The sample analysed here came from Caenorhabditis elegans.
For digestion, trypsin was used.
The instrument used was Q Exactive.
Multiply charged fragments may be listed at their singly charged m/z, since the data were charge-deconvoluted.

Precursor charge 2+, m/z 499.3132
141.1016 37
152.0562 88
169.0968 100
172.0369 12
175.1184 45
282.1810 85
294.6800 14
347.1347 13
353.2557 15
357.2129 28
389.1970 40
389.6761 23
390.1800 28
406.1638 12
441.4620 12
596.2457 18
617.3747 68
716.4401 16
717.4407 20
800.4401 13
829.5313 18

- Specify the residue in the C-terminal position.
  Residue: arginine (R).

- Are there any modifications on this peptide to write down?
  No.

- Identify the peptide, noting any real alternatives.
  PALVFVPVR - 98%

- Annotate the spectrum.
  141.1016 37 a2
152.0562 88 unknown
169.0968 100 b2
172.0369 12 unknown
175.1184 45 y1
282.1810 85 b3
294.6800 14 unknown
347.1347 13 unknown
353.2557 15 unknown
357.2129 28 unknown
389.1970 40 unknown
389.6761 23 unknown
390.1800 28 unknown
406.1638 12 unknown
441.4620 12 unknown
596.2457 18 unknown
617.3747 68 y5
716.4401 16 y6
717.4407 20 unknown
800.4401 13 unknown
829.5313 18 y7

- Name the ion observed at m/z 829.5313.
  m/z 829.5313 = y7; the last 7 residues (LVFVPVR), charge 1+.

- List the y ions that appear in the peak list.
  y1, y5, y6 and y7.

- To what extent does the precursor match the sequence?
  The calculated m/z equals 499.3133; accordingly, the error equals -0.2 ppm.